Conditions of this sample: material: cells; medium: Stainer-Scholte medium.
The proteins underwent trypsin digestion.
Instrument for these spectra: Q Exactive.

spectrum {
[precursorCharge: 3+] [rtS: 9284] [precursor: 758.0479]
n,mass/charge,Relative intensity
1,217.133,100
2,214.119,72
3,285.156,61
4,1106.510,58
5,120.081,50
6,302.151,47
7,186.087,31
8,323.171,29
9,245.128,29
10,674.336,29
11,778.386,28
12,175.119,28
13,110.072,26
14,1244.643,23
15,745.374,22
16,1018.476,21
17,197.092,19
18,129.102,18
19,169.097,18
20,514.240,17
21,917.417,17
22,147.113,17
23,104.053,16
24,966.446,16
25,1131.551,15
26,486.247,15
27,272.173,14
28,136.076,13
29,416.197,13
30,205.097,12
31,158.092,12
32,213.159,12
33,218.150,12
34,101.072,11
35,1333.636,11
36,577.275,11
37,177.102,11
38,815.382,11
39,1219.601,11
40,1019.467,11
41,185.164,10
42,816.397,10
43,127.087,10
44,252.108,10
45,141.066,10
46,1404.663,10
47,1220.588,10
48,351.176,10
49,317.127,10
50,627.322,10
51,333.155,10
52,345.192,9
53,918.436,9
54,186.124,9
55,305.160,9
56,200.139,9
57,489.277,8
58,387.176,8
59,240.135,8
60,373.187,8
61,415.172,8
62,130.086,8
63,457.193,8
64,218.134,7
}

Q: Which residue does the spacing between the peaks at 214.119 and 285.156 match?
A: Taking the difference yields 71.037, in agreement with alanine (A), residue mass 71.037.

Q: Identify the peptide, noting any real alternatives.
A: VNAMVYGGHVLLTGDAPTEEAK
Conf.: high

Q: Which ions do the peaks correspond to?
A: y1 at 147.113 | y2 at 218.150 | y5 at 577.275 | y6 at 674.336 | y7 at 745.374 | y7 2+ at 373.187 | y9 at 917.417 | y10 at 1018.476 | y11 at 1131.551 | y12 at 1244.643 | b2 at 214.119 | b3 at 285.156 | b4 at 416.197 | y1-H2O at 129.102 | y1-NH3 at 130.086 | y2-H2O at 200.139 | b2-NH3 at 197.092 | a2 at 186.124 | int. GGH at 252.108 | int. NAM at 317.127 | int. GGHV at 351.176 | int. YGGH at 415.172 | int. PTEE at 457.193 | imm M at 104.053 | imm H at 110.072 | imm Y at 136.076

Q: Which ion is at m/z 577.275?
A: Peak m/z 577.275 -> y5: the last 5 residues (TEEAK), charge 1+.

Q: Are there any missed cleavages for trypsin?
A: There are none.